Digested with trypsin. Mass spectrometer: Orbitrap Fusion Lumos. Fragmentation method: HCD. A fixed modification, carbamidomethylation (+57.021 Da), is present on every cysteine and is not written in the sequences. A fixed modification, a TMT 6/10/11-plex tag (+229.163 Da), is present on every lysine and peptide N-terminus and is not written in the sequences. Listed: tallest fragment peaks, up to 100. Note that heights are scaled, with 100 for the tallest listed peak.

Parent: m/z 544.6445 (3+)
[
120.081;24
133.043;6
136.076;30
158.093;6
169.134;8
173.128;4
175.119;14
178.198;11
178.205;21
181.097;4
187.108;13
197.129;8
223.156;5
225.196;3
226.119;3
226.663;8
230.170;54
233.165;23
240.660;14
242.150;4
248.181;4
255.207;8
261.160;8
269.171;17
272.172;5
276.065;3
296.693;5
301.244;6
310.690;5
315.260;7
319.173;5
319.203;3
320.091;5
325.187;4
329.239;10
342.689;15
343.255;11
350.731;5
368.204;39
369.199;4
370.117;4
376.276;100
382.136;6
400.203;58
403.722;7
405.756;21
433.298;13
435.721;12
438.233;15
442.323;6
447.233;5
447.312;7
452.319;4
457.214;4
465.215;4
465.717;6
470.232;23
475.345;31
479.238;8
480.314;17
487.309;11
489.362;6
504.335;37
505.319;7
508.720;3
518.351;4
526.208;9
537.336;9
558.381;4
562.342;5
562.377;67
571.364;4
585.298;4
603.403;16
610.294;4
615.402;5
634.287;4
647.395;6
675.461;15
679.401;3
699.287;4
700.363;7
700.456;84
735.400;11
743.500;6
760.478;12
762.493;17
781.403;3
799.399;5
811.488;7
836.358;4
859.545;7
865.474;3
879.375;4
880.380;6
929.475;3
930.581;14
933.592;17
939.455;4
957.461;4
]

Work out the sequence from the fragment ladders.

The uncharged mass of the precursor at m/z 544.6445 (3+) is 1630.912 Da.

The y ladder begins at 19.018 (water plus a proton) and is read from the C-terminus:
y1 376.276: +357.258 = K(+229.16)
y2 475.345: +99.069 = V
y3 562.377: +87.032 = S
y4 675.461: +113.084 = L/I
y5 762.493: +87.032 = S
What remains between the final y ion and the whole peptide (MH+)? 869.43 = residues not identified by this step

Start at 1.007 (a proton) and follow the b series from the N-terminus:
b1 343.255: +342.248 = L/I with the terminal +229.16
b2 480.314: +137.059 = H
b3 537.336: +57.022 = G
b5 799.399: +262.063 = a gap consistent with D + M(+15.99), or M + M
b7 957.461: +158.062 = a gap consistent with A + S, or G + T

Joining the ladders at b 799.399 and y 762.493: 71.03 = A

Putting the steps together: LHG[262.063 Da]ASLSVK. This is not a full sequence. Leu and Ile weigh the same, so both are written L.

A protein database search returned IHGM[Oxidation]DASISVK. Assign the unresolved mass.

M[Oxidation]D accounts for the 262.063 gap (calc. 262.062).
Total: 1630.912 Da calculated, 1630.912 Da from the precursor.

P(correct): 99%
Fragment annotation:
tag ion	230.17
b2^2+	240.66
b3^2+	269.17
a1	315.26
int(GM[Oxidation]D)	320.09
b4^2+	342.69
b1	343.26
y1	376.28
b5^2+	400.20
b6^2+	435.72
a2	452.32
b7-H2O^2+	470.23
y2	475.35
b7^2+	479.24
b2	480.31
b3	537.34
y3	562.38
y4	675.46
b5-CH4SO	735.40
y5	762.49
b5	799.40
a7	929.48
b7-H2O	939.46
b7	957.46